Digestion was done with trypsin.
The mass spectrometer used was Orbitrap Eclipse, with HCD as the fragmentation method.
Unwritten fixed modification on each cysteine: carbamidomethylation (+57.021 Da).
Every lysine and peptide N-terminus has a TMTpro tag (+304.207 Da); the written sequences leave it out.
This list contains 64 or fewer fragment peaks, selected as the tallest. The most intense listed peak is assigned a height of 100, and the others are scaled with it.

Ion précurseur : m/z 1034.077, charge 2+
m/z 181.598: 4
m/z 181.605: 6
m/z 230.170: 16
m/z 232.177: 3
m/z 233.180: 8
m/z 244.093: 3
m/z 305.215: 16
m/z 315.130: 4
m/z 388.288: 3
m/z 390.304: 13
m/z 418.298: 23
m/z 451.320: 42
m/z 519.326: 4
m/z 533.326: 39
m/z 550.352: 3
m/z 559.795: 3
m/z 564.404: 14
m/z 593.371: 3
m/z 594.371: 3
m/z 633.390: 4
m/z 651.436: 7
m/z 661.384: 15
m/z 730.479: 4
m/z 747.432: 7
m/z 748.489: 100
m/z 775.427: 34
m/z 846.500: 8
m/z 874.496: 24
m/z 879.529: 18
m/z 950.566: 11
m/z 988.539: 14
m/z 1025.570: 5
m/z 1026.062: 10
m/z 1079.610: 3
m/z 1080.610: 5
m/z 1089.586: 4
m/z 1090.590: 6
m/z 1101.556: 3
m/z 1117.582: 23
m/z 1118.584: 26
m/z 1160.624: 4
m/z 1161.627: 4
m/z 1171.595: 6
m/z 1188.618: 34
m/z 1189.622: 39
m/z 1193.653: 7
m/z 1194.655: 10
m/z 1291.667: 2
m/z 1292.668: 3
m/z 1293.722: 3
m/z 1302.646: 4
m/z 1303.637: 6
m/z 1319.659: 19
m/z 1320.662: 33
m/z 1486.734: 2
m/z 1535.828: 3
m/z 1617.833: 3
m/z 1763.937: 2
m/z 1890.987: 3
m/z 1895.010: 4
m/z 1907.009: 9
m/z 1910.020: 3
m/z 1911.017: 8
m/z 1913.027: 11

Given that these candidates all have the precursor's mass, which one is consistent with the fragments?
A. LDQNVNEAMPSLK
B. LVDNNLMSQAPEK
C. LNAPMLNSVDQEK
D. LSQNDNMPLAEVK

The answer is A.

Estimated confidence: firm, 99%
Fragment ions: y1 = 451.320, y2 = 564.404, y3 = 651.436, y4 = 748.489, y5 = 879.529, y6 = 950.566, y7 = 1079.610, y8 = 1193.653, b1 = 418.298, b2 = 533.326, b3 = 661.384, b4 = 775.427, b5 = 874.496, b6 = 988.539, b7 = 1117.582, b8 = 1188.618, b9 = 1319.659, y4-H2O = 730.479, b8-NH3 = 1171.595, a1 = 390.304, a3 = 633.390, a4 = 747.432, a5 = 846.500, a7 = 1089.586, a8 = 1160.624, a9 = 1291.667, precursor-NH3^2 = 1025.570, DQ internal = 244.093, NEA internal = 315.130, intact tag = 305.215, a7+i = 1090.590, b7+i = 1118.584, a8+i = 1161.627, b8+i = 1189.622, y8+i = 1194.655, a9+i = 1292.668